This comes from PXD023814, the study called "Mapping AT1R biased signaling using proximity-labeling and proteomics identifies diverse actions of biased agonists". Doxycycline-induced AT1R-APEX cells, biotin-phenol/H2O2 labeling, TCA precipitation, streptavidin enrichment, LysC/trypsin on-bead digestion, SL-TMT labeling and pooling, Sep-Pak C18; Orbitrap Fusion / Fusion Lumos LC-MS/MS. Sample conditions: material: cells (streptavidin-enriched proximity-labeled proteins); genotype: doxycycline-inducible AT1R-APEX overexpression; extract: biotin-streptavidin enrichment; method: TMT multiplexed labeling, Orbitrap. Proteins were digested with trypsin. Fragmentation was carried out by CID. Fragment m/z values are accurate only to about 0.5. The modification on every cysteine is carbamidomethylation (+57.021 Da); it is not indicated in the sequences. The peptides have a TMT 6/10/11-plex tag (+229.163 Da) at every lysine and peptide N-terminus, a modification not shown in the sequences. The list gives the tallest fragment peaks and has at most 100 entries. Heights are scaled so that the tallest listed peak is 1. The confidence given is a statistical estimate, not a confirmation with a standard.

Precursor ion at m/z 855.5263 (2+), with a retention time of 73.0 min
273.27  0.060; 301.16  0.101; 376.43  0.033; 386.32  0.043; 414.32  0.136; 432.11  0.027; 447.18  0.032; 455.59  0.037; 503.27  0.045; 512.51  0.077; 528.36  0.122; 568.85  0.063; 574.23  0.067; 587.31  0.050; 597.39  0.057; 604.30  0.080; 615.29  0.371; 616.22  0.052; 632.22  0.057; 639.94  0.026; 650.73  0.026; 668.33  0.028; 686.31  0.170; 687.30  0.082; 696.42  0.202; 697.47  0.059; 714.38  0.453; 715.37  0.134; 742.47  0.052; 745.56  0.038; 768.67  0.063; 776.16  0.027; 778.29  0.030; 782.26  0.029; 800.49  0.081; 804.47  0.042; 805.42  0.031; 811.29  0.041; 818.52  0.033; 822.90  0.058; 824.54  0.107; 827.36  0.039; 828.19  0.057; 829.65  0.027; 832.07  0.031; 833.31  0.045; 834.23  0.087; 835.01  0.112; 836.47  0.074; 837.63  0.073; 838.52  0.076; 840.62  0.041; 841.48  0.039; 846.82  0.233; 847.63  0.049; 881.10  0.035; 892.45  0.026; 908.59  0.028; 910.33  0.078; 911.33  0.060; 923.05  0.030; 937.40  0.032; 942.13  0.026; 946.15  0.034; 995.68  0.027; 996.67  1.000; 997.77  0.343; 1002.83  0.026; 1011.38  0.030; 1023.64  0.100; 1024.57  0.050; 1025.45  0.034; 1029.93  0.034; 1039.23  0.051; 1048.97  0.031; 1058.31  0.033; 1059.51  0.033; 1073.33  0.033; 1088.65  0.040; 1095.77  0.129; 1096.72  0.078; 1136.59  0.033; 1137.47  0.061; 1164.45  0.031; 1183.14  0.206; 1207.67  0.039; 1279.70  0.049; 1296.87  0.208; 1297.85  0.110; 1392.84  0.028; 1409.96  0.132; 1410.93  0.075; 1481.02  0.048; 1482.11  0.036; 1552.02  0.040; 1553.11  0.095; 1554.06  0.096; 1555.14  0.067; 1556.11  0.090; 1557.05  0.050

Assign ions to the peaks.
- 503.27: y5
- 574.23: y6
- 800.49: y8
- 996.67: y10
- 1095.77: y11
- 1296.87: y13
- 1409.96: y14
- 301.16: b1
- 414.32: b2
- 528.36: b3
- 615.29: b4
- 714.38: b5
- 1023.64: b8
- 1207.67: b10
- 1279.70: y13-NH3
- 1392.84: y14-NH3
- 597.39: b4-H2O
- 696.42: b5-H2O
- 273.27: a1
- 386.32: a2
- 587.31: a4
- 686.31: a5
- 846.82: precursor-H2O(2+)
- 616.22: b4 13C
- 715.37: b5 13C
- 997.77: y10 13C
- 1024.57: b8 13C
- 1096.72: y11 13C
- 1297.85: y13 13C
- 1410.93: y14 13C

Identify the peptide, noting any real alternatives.
ALNSVPVIIAAVGTR
Match confidence: 0.99

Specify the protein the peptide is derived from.
Rho-related BTB domain-containing protein 3 (RHOBTB3, O94955), residues 122 to 136.